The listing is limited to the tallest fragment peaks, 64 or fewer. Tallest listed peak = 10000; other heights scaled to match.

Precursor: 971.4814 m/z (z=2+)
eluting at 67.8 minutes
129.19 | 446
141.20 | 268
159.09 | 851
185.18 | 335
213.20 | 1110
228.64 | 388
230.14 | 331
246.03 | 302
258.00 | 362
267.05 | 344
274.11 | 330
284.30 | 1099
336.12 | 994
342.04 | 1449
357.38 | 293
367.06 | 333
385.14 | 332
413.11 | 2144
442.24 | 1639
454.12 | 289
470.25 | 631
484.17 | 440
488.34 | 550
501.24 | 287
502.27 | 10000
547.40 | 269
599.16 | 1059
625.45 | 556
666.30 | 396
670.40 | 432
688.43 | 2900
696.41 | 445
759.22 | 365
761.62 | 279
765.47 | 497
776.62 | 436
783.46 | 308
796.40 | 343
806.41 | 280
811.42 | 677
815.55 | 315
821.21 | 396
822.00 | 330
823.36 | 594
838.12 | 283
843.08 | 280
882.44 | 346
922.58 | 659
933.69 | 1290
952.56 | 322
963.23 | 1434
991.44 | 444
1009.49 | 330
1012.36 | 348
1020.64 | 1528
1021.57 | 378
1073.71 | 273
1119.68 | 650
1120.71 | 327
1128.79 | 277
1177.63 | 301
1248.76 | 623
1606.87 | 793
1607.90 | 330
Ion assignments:
m/z 336.12: b3
m/z 502.27: y10-H2O++
m/z 547.40: b5
m/z 765.47: y7
m/z 806.41: b7-NH3
m/z 823.36: b7
m/z 922.58: b8
m/z 933.69: y9
m/z 991.44: b9-H2O
m/z 1009.49: b9
m/z 1020.64: y10
m/z 1021.57: y10 isotope
m/z 1119.68: y11
m/z 1120.71: y11 isotope
m/z 1177.63: b11
m/z 1248.76: y12
m/z 1606.87: y15
m/z 1607.90: y15 isotope
Candidate sequences:
  [Gln->pyro-Glu]-QSHPNFEVSPAVSAYVAR	99%
Chemical formula: C87H128N24O27
Theoretical neutral mass: 1940.9381 Da
Precursor error: +5.2 ppm
Explained intensity: 43%
Cleavages seen: 7 of 17
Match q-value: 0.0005
Protein: Chromosomal replication initiator protein DnaA (dnaA, A0AAX3WHE8)
Location: 343-360
Precursor neutral mass: 1940.948 Da

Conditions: Sample origin: Methylorubrum extorquens PA1. Sample details: strain: PA1; material: bacterial cells. The digest was prepared with trypsin. Setup: Orbitrap Fusion, HCD. Fragment masses are of low resolution, good to about 0.5 m/z.